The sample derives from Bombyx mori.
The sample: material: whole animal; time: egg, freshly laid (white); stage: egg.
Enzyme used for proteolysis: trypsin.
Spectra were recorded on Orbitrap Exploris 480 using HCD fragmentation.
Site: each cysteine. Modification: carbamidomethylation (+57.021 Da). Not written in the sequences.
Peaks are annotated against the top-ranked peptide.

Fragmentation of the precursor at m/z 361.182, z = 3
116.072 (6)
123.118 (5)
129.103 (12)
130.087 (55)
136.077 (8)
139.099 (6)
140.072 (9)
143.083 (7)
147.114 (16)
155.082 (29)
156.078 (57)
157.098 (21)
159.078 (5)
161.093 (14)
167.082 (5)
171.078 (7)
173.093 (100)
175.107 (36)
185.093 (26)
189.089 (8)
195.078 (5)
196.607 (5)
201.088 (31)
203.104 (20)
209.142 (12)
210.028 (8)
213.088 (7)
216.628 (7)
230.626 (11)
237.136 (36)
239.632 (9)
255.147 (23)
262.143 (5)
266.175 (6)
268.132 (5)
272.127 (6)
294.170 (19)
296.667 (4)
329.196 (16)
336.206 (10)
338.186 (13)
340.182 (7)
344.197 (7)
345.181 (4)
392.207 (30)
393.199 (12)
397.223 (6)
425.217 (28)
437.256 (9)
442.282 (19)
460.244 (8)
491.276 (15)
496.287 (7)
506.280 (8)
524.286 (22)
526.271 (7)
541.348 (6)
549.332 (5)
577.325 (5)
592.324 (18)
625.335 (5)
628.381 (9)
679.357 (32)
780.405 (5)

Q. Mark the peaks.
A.
- 156.078: y1 +H
- 255.147: y2 +V
- 392.207: y3 +H
- 196.607: y3²⁺
- 491.276: y4 +V
- 592.324: y5 +T
- 296.667: y5²⁺
- 679.357: y6 +S
- 340.182: y6²⁺
- 780.405: y7 +T
- 201.088: b2 +AE
- 237.136: y2-H2O
- 173.093: a2
- 336.206: int(VHV)
- 338.186: int(TVH)
- 425.217: int(STVH)
- 437.256: int(TVHV)

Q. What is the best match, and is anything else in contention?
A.
* AETTSTVHVH (confidence 99%)

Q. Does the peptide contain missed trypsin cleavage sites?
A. No, none.

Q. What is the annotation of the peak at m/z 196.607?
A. The peak at m/z 196.607 is the ion y3²⁺, which here means the last 3 residues (HVH), charge 2+.